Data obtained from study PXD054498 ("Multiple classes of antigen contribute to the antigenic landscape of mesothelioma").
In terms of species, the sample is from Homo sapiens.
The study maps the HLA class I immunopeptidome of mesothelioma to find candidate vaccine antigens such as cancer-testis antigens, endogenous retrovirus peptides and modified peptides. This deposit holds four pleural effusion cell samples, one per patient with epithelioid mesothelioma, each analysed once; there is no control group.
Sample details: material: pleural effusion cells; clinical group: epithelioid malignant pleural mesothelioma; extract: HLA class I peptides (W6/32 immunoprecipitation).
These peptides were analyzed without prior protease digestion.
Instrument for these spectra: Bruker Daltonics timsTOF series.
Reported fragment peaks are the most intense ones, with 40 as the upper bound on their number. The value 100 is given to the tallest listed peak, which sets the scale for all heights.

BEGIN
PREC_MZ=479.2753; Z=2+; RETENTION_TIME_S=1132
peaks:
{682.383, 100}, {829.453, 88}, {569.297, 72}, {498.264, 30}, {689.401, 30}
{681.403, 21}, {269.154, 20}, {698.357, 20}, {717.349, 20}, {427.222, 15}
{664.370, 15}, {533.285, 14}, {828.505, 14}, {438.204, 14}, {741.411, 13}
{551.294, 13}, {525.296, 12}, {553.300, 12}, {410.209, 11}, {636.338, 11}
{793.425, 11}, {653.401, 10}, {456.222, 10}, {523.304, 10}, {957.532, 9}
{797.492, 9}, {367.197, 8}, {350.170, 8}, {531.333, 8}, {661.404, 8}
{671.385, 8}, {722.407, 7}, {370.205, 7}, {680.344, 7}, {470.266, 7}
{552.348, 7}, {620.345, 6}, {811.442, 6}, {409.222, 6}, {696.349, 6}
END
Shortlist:
1) KFLAAGTHL [0.99]
Modified residues: none
Chemical formula: C45H72N12O11
Theoretical neutral mass: 956.5444 Da
Share of listed intensity explained: 63%
Bonds covered: 7 of 8
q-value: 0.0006
Measured neutral mass: 956.536 Da
Order not fixed by the main ion series: H8-L9
Identified fragments: 269.154 y2, 370.205 y3, 409.222 y4-H2O, 427.222 y4, 470.266 prec-H2O 2+, 498.264 y5, 531.333 b5, 551.294 y6-H2O, 569.297 y6, 661.404 a7, 664.370 y7-H2O, 671.385 b7-H2O, 682.383 y7, 689.401 b7, 811.442 y8-H2O, 829.453 y8, 957.532 prec